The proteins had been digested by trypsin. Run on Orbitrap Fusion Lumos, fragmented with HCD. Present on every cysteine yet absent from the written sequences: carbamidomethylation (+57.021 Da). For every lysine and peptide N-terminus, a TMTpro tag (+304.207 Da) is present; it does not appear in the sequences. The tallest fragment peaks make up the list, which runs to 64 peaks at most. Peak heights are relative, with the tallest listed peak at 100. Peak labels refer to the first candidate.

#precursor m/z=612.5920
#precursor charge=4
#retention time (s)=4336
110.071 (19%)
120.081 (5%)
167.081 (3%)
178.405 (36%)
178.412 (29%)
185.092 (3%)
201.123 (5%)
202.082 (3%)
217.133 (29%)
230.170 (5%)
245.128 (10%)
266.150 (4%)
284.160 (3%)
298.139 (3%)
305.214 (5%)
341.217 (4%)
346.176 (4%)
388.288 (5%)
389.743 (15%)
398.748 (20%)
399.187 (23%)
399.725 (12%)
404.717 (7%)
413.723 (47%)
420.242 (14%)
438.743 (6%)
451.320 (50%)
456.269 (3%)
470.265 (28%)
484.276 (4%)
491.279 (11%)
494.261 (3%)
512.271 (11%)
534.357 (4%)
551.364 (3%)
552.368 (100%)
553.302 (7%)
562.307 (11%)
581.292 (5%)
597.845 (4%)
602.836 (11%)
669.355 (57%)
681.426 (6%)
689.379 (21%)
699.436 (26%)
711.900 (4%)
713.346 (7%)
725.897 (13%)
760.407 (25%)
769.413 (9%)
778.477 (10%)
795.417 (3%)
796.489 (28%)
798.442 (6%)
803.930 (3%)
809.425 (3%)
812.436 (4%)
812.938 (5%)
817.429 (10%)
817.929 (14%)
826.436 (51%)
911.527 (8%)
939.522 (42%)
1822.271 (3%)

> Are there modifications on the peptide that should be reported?
No reportable modification.

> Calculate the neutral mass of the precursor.
With 1.00728 as the proton mass, (m/z − 1.00728) × 4 = 2446.339 Da.

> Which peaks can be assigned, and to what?
552.368,y2+
669.355,b10++
826.436,b5+
451.320,y1+
413.723,b5++
939.522,b6+
217.133,internal PF-CO
470.265,b6++
796.489,y4+
699.436,y3+
760.407,b12-H2O++
399.187,internal PSVD
689.379,b4+
398.748,y4++
110.071,imm(H)
389.743,y4-H2O++
420.242,b1+
817.929,b13-NH3++
725.897,b11++
562.307,b8++
602.836,b9-H2O++
512.271,internal PSVDL
491.279,b2+
778.477,y4-H2O+
245.128,internal PF
817.429,b13-H2O++
769.413,b12++
911.527,a6+
404.717,b5-H2O++
553.302,b8-H2O++
681.426,y3-H2O+
798.442,a5+
305.214,whole tag
201.123,internal LS
120.081,imm(F)
346.176,internal PFT
534.357,y2-H2O+
341.217,y3-H2O++
266.150,internal PSV-H2O
167.081,internal PS-H2O
202.082,internal SN
284.160,internal PSV
185.092,internal PS

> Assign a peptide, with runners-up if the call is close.
DAPTHLPSVDLSNPFTK (99%)

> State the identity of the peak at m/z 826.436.
The m/z 826.436 peak is b5+, meaning the first 5 residues (DAPTH), charge 1+.

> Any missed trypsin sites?
Zero missed sites.